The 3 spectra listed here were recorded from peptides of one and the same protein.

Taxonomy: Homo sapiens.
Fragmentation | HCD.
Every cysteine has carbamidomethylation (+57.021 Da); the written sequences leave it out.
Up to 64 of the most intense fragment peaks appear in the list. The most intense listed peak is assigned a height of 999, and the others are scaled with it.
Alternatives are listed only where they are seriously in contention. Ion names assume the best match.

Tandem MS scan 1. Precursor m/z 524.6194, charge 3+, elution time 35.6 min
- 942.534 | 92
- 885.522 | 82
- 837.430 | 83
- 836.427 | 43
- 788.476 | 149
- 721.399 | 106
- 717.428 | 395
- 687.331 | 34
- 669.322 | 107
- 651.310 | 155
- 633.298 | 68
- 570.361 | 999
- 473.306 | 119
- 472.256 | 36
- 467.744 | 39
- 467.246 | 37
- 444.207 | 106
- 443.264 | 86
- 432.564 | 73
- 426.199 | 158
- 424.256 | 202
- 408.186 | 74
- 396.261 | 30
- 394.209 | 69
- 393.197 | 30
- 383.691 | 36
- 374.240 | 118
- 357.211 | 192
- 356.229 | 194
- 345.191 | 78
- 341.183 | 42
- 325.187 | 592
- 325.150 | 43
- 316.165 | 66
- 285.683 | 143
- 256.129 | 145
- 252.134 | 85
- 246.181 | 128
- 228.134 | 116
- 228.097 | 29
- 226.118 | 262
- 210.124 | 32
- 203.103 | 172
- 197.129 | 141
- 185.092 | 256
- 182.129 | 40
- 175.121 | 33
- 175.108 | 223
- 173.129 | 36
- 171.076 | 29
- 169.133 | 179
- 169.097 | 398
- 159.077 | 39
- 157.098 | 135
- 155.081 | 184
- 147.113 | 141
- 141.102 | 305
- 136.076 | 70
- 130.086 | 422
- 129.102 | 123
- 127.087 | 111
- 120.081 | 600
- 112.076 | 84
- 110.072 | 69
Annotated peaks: y1 (147.113); y2 (246.181); y3 (374.240); y4 (473.306); y5 (570.361); y5(2+) (285.683); y6 (717.428); y8 (885.522); y8(2+) (443.264); y9 (942.534); b2 (203.103); b8 (687.331); y1-H2O (129.102); y1-NH3 (130.086); y3-H2O (356.229); y3-NH3 (357.211); b2-H2O (185.092); b3-H2O (256.129); b5-H2O (444.207); b8-H2O (669.322); a2 (175.108); int. GP-CO (127.087); int. PA-CO (141.102); int. GP (155.081); int. AS (159.077); int. PA (169.097); int. PV-CO (169.133); int. PV (197.129); int. PAG (226.118); int. VQ (228.134); int. PAF (316.165); int. PVQ (325.187); int. PAGPA (394.209); int. PVQV (424.256); int. FPVQ (472.256); immonium F (120.081)
Possible identities: {"TTASTPAGPAFPVQVK": "firm"}

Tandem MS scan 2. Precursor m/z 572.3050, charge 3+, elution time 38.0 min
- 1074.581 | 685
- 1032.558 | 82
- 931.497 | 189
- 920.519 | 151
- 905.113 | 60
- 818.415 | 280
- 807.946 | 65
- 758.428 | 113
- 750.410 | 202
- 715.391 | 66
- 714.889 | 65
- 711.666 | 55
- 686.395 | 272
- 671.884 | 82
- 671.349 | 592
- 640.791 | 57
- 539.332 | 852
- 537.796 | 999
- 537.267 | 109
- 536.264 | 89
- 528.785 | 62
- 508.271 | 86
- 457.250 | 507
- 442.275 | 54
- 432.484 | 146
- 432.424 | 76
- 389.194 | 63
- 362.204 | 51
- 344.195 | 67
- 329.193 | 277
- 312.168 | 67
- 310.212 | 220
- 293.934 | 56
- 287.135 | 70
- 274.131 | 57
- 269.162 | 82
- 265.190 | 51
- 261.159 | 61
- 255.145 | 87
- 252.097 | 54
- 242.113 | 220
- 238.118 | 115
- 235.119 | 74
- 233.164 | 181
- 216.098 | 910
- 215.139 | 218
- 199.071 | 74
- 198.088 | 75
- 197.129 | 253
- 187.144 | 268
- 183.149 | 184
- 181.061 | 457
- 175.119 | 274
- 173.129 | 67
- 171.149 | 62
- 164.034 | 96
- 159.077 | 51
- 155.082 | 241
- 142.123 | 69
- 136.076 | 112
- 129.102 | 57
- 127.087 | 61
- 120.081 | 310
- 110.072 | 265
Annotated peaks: y1 (175.119); y3 (329.193); y4 (442.275); y5 (539.332); y6 (686.395); y8 (920.519); y10 (1074.581); y10(2+) (537.796); y14(2+) (714.889); y15(2+) (750.410); b2 (216.098); b3 (287.135); y3-NH3 (312.168); b2-H2O (198.088); b2-NH3 (199.071); int. GP-CO (127.087); int. GP (155.082); int. AS (159.077); int. PH (235.119); int. SGP (242.113); int. PGPH (389.194); int. PGPHF (536.264); immonium H (110.072); immonium F (120.081); y14(2+) isotope (715.391)
Possible identities: {"SQASGPLPGPHFPLPGR": "firm"}

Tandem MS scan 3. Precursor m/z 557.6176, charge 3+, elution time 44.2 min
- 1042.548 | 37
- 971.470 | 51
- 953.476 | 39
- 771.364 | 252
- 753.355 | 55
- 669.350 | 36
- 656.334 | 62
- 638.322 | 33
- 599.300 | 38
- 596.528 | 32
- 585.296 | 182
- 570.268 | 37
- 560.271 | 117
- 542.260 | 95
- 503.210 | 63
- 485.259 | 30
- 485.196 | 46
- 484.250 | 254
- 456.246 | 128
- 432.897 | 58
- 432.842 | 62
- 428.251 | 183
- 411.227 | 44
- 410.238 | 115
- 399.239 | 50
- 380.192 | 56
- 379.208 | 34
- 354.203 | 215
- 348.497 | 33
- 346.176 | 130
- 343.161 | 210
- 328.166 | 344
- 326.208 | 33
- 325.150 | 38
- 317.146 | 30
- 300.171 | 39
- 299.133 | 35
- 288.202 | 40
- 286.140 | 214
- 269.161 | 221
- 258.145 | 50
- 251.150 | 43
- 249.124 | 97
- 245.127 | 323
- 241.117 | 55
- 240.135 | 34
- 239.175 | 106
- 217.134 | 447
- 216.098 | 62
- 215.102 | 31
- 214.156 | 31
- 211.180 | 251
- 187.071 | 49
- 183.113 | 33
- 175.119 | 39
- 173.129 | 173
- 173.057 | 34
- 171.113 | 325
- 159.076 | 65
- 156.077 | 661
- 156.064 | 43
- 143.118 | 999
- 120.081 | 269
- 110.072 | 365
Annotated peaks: y1 (156.077); y2 (269.161); y4 (484.250); y5 (585.296); y6 (656.334); y7 (771.364); y9 (971.470); b2 (171.113); b3 (286.140); b4 (343.161); b5 (456.246); y2-H2O (251.150); y3-H2O (379.208); y3-NH3 (380.192); y6-H2O (638.322); y7-H2O (753.355); y9-H2O (953.476); y11-H2O(2+) (599.300); b4-H2O (325.150); a2 (143.118); a3 (258.145); a5 (428.251); int. DA-CO (159.076); int. DG (173.057); int. DA (187.071); int. VD (215.102); int. SQ (216.098); int. PF-CO (217.134); int. PF (245.127); int. FT (249.124); int. TSQ-H2O (299.133); int. TSQ (317.146); int. PFT-H2O (328.166); int. PFT (346.176); int. PFTVD (560.271); immonium H (110.072); immonium F (120.081)
Possible identities: {"GLDGIPFTVDATSQIH": "firm"}

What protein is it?
Thyroid receptor-interacting protein 6 (TRIP6, Q15654).

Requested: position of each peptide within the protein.
TTASTPAGPAFPVQVK (158-173), SQASGPLPGPHFPLPGR (189-205), GLDGIPFTVDATSQIH (371-386).

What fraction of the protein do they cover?
The peptides cover 49 of the 476 residues, i.e. 10%.